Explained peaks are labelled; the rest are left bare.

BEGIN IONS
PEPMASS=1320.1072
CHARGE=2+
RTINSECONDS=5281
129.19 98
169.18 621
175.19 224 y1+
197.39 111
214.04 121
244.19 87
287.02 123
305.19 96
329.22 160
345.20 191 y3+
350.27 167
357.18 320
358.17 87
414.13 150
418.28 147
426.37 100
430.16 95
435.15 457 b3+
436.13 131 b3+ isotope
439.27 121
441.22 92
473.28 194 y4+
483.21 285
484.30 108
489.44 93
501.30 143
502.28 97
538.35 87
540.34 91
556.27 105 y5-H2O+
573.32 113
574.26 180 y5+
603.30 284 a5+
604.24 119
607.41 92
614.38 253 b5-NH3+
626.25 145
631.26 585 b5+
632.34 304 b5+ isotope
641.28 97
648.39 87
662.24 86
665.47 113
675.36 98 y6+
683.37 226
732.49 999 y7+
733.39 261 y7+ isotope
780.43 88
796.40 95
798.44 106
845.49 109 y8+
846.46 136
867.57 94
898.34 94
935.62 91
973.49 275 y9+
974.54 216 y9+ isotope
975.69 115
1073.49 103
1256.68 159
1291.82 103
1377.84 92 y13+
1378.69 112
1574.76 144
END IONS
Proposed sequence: [Gln->pyro-Glu]-QYC[Carbamidomethyl]PVC[Carbamidomethyl]GSMPVSSMVQIGTTQGLR - very high
Modified residues: cyclisation to pyroglutamate on the N-terminus, carbamidomethylation on C3 and carbamidomethylation on C6
Molecular formula: C110H179N31O36S4
Theoretical neutral mass: 2638.2012 Da
Mass error: -0.5 ppm
Bonds covered: 11 of 23
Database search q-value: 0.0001
Precursor neutral mass: 2638.200 Da
Residues the ladder does not order: Q1-C3, P4-V5, C6-V11, S12-V15, G22-L23

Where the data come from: Sample source (organism): Salmonella phage SPN3US. The sample: material: cells; medium: M9CA medium with glucose. Enzyme used for proteolysis: trypsin. Tandem mass spectra were obtained on Orbitrap Fusion Lumos. Fragment m/z values are accurate only to about 0.5.